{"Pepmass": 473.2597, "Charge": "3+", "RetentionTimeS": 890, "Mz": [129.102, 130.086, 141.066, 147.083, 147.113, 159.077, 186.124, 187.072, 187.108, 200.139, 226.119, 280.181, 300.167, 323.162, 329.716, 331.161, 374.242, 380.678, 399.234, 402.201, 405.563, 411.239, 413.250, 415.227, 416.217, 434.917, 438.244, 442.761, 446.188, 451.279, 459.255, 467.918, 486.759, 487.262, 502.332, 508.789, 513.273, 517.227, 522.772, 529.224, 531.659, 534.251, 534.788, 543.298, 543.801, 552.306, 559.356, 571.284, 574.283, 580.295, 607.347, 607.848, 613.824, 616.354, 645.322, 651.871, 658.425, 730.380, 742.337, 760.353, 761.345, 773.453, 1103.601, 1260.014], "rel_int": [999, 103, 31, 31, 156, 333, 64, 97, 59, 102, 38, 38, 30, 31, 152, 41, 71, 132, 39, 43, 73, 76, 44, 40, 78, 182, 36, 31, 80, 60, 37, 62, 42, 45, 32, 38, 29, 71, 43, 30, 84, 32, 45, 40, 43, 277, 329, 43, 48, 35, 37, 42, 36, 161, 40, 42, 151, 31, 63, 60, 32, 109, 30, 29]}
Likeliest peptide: DAKSDKDVGKNIK - high
Mods: none
Molecular formula: C59H104N18O22
Share of listed intensity explained: 83%
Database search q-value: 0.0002
Neutral mass: 1416.757 Da
Stretches of unproven order: N11-I12
Ion assignments:
y1-H2O	129.10
y1-NH3	130.09
y1	147.11
a2	159.08
internal GK	186.12
b2	187.07
internal AK	200.14
y5++	280.18
internal GKN	300.17
b6++	323.16
y6++	329.72
internal KSD	331.16
y3	374.24
b7++	380.68
internal VGKN	399.23
b4	402.20
y11+++	411.24
internal GKNI	413.25
y12+++	434.92
y8-NH3++	442.76
internal SDKD	446.19
y8++	451.28
internal KSDK	459.26
y4	502.33
y9++	508.79
b5	517.23
b10++	522.77
y10-H2O++	543.30
y10-NH3++	543.80
y10++	552.31
y5	559.36
b11-NH3++	571.28
y11-H2O++	607.35
y11-NH3++	607.85
y11++	616.35
b6	645.32
y12++	651.87
y6	658.43
b7-H2O	742.34
b7	760.35
y7	773.45
y10	1103.60

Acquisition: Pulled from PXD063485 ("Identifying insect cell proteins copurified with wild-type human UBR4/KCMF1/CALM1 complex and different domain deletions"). The sample originates from Trichoplusia ni. Conditions of this sample: strain: High Five cells; material: purified recombinant human UBR4/KCMF1/CALM1 complex with copurified insect proteins; extract: HisTrap affinity and size-exclusion purification. The peptides result from digestion with Asp-N. Mass spectrometer: Orbitrap Exploris 480. Fragmentation method: HCD.